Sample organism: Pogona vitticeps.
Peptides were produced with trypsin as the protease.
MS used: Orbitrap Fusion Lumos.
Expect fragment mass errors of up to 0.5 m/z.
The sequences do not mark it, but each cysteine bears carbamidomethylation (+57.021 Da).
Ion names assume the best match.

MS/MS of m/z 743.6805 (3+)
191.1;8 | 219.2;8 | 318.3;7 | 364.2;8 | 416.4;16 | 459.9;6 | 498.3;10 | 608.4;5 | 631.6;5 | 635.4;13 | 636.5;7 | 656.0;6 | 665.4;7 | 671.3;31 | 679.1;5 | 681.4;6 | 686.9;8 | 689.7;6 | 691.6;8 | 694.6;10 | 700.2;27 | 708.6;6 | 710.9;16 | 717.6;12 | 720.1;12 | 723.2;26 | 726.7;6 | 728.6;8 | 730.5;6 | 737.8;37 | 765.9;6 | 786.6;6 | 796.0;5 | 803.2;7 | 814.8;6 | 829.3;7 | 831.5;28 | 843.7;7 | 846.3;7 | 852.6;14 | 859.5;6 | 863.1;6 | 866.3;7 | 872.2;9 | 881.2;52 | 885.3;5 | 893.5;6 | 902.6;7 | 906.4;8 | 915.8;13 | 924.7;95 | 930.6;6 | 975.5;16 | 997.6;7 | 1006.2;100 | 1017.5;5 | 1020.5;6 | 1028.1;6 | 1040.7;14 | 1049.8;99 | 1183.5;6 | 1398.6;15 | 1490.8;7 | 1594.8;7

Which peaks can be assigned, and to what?
* 498.3 = y4
* 635.4 = y5 +H
* 318.3 = y5²⁺
* 831.5 = y7 +PV
* 416.4 = y7²⁺
* 975.5 = y9 +GS
* 1490.8 = y14
* 852.6 = y16²⁺ +GR
* 881.2 = y17²⁺ +G
* 924.7 = y18²⁺ +S
* 1006.2 = y19²⁺ +Y
* 671.3 = y19³⁺
* 1049.8 = y20²⁺ +S
* 219.2 = b2 +MS
* 1020.5 = b10
* 1183.5 = b11 +Y
* 1398.6 = b14 +AGS
* 1594.8 = b16 +PV
* 1028.1 = b20²⁺
* 843.7 = y16-H2O²⁺
* 872.2 = y17-H2O²⁺
* 1040.7 = y20-H2O²⁺
* 364.2 = b3-H2O
* 191.1 = a2
* 700.2 = b14²⁺ or y20³⁺
* 915.8 = y18-H2O²⁺ or y18-NH3²⁺
* 737.8 = prec-H2O³⁺
* 636.5 = y5+i

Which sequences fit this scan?
MSYSGGRPPSYAGSPVHHGER
Chance of being right: 99%